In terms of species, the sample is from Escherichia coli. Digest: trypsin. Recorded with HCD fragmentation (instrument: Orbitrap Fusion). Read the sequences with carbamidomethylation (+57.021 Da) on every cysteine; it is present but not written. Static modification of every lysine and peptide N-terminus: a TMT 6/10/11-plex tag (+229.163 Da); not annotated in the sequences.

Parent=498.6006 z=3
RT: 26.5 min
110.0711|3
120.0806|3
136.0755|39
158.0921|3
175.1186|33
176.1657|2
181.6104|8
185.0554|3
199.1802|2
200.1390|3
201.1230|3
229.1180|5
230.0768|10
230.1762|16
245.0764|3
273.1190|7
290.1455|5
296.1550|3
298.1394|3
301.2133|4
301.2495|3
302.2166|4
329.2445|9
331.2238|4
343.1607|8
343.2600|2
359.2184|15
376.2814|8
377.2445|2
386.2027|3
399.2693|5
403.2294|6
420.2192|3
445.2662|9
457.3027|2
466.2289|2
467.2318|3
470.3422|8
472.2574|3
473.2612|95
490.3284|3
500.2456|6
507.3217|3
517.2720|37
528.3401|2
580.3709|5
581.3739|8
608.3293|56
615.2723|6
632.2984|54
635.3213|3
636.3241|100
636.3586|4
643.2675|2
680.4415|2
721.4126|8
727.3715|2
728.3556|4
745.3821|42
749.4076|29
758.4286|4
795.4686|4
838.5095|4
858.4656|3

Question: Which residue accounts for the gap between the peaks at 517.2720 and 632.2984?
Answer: The two peaks differ by 115.0264; this matches aspartate (D), residue mass 115.0269.

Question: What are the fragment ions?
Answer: Imm-Y at 136.08 | y_1-NH3 at 158.09 | y_1 at 175.12 | internal-ID-CO at 201.12 | internal-ID at 229.12 | internal-DN at 230.08 | y_2-NH3 at 273.12 | y_2 at 290.15 | internal-IDN at 343.16 | y_3-NH3 at 386.20 | y_3 at 403.23 | y_4-NH3 at 500.25 | y_4 at 517.27 | a_3 at 608.33 | y_5-NH3 at 615.27 | y_5 at 632.30 | b_3 at 636.32 | y_6-H2O at 727.37 | y_6-NH3 at 728.36 | y_6 at 745.38 | b_4 at 749.41 | y_7 at 858.47

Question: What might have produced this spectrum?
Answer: ENYLIDNLDR (secure)

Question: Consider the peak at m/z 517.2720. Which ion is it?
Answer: m/z 517.2720 is assigned as y_4, that is, the last 4 residues (NLDR), charge 1+.

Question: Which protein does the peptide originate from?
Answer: Regulatory protein AsnC (asnC, P0ACI8), residues 2 to 11.

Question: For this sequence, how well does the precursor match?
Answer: Since the calculated m/z is 498.5981, the error works out to +5.0 ppm.

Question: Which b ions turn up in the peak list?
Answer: b3 and b4.